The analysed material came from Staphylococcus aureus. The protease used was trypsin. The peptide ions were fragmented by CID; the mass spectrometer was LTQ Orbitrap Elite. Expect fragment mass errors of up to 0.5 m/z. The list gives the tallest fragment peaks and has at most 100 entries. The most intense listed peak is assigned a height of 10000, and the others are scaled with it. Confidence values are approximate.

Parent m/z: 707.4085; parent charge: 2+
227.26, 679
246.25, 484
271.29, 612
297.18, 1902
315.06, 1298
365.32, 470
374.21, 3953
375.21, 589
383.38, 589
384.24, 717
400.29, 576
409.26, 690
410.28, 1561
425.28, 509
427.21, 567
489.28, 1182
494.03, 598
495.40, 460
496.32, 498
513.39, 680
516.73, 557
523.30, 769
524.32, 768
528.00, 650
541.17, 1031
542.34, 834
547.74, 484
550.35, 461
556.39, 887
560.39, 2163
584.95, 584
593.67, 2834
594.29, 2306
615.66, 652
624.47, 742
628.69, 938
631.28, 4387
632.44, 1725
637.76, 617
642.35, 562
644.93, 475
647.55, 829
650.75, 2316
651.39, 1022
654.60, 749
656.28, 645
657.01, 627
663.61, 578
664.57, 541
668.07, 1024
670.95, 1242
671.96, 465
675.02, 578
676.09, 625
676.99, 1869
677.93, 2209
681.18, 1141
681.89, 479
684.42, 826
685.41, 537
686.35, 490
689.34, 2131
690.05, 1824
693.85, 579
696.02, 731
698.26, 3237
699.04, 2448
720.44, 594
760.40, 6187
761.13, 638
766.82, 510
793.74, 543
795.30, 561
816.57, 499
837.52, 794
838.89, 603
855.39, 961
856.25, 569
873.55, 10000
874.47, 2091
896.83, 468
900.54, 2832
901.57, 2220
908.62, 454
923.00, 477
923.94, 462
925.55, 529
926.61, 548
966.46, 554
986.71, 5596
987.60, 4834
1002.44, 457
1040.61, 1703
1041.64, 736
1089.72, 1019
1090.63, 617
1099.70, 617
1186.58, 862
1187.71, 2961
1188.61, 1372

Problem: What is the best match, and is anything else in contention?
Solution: LNSIIIEAADKAR, near certain, 99%

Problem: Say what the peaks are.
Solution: 246.25 = y2+, 297.18 = b3-H2O+, 315.06 = b3+, 374.21 = y3+, 375.21 = y3+ iso1, 400.29 = a4+, 410.28 = b4-H2O+, 489.28 = y4+, 513.39 = a5+, 523.30 = b5-H2O+, 560.39 = y5+, 631.28 = y6+, 632.44 = y6+ iso1, 654.60 = b6+, 698.26 = parent-H2O++, 760.40 = y7+, 837.52 = b8-NH3+, 873.55 = y8+, 874.47 = y8+ iso1, 908.62 = b9-NH3+, 925.55 = b9+, 986.71 = y9+, 1040.61 = b10+, 1041.64 = b10+ iso1, 1099.70 = y10+, 1186.58 = y11+